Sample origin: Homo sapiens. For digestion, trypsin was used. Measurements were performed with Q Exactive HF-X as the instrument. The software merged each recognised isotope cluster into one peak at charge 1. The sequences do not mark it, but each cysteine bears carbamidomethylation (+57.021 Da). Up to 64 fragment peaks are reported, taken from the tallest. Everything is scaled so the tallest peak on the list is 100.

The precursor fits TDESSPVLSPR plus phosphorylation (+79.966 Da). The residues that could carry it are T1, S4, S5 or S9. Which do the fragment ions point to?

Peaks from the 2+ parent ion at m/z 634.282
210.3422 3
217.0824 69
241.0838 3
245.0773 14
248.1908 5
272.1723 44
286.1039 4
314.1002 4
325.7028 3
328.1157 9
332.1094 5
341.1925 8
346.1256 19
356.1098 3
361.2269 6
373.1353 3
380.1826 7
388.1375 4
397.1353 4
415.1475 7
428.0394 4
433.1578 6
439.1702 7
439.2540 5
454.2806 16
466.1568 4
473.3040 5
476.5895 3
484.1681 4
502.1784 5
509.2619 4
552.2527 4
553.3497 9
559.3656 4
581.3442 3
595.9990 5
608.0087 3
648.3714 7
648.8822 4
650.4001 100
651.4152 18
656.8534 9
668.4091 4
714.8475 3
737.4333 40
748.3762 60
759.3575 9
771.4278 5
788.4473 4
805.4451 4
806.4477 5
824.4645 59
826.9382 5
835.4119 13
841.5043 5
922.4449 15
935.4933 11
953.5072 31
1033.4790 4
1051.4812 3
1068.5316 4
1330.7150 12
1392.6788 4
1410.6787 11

So it is S9: TDESSPVLS(+79.97)PR. Compatible with y3 at 439.1702, y4 at 552.2527 and y6 at 748.3762: S9. Not compatible: S5. The modification must be on S9, not on S4, to fit y3 at 439.1702, y6 at 748.3762 and y7 at 835.4119. b2 at 217.0824, b3 at 346.1256 and y6 at 748.3762 can be matched with the modification on S9, but not with it on T1.

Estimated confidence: firm, 99%
Fragment assignments:
| m/z | ion |
|---|---|
| 217.0824 | b2 |
| 245.0773 | int. DE |
| 272.1723 | y2 |
| 314.1002 | int. DES-H2O |
| 325.7028 | y6-H3PO4²⁺ |
| 328.1157 | b3-H2O |
| 332.1094 | int. DES |
| 341.1925 | y3-H3PO4 |
| 346.1256 | b3 |
| 415.1475 | b4-H2O |
| 433.1578 | b4 |
| 439.1702 | y3 |
| 454.2806 | y4-H3PO4 |
| 502.1784 | b5-H2O |
| 552.2527 | y4 |
| 553.3497 | y5-H3PO4 |
| 650.4001 | y6-H3PO4 |
| 737.4333 | y7-H3PO4 |
| 748.3762 | y6 |
| 824.4645 | y8-H3PO4 |
| 835.4119 | y7 |
| 922.4449 | y8 |
| 953.5072 | y9-H3PO4 |
| 1033.4790 | y9-H2O |
| 1051.4812 | y9 |
| 1068.5316 | y10-H3PO4 |